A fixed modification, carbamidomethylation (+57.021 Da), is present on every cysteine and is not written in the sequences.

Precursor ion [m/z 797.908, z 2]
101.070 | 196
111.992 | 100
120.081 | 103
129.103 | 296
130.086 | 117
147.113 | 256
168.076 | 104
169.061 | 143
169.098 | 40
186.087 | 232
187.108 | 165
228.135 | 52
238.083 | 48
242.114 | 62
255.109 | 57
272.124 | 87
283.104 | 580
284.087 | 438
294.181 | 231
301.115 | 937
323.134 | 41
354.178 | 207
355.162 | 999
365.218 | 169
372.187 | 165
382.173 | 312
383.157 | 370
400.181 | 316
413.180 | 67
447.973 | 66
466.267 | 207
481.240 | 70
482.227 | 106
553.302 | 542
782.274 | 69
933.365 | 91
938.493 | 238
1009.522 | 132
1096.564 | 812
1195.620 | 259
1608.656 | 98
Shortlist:
* QGDVVSAGNTISTAFK (prob. 0.99)
Theoretical neutral mass: 1593.7999 Da | Explained intensity: 77% | Backbone bonds with an ion: 11 of 15 | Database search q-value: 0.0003 | Precursor neutral mass: 1593.801 Da | Order not fixed by the main ion series: Q1-G2, G8-I11
Peaks accounted for: a1 (101.070); immonium F (120.081); y1-H2O (129.103); y1-NH3 (130.086); y1 (147.113); b2-H2O (168.076); b2-NH3 (169.061); int. VS-H2O (169.098); b2 (186.087); int. VS (187.108); int. GDV (272.124); b3-H2O (283.104); b3-NH3 (284.087); y2 (294.181); b3 (301.115); y3 (365.218); a4 (372.187); b4-H2O (382.173); b4-NH3 (383.157); b4 (400.181); y4 (466.267); b5-H2O (481.240); b5-NH3 (482.227); y5 (553.302); y9 (938.493); y10 (1009.522); y11 (1096.564)

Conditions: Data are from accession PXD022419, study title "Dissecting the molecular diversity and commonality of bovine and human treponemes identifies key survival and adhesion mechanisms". Proteins were subjected to digestion with trypsin. Instrument of acquisition: Q Exactive.